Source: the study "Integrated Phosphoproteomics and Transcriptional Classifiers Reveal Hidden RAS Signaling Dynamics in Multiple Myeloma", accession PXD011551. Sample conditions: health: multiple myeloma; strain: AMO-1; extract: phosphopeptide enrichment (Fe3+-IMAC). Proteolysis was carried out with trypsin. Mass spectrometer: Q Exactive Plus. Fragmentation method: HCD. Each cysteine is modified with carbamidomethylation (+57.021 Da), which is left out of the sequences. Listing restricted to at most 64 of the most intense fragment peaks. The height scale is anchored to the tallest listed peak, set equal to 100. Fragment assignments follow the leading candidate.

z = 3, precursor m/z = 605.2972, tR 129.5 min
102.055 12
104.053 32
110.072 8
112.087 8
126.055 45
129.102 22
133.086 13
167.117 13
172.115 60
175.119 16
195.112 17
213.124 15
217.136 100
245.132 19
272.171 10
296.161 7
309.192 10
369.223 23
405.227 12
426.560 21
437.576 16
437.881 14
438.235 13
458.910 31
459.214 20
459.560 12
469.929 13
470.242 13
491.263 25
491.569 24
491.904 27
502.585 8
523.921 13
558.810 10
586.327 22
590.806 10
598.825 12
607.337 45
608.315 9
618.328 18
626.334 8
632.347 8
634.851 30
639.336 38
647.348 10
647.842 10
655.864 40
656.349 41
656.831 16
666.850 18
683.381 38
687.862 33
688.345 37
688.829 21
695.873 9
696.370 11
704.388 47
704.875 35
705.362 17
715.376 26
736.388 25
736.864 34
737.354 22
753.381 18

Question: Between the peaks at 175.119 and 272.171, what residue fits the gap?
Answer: A difference of 97.052 is observed; it matches proline (P), residue mass 97.053.

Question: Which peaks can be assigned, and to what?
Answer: 175.119 = y1 | 272.171 = y2 | 369.223 = y3 | 491.569 = y11+++ | 523.921 = y12+++ | 245.132 = b2 | 590.806 = y9-H3PO4++ | 639.336 = y10-H3PO4++ | 687.862 = y11-H3PO4++ | 736.388 = y12-H3PO4++ | 217.136 = a2 | 104.053 = imm. M | 112.087 = imm. R-NH3 | 491.904 = y11+++ M+1

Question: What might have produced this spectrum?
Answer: MLPPPPM(+15.99)WRRS(+79.97)PPR, probability 98%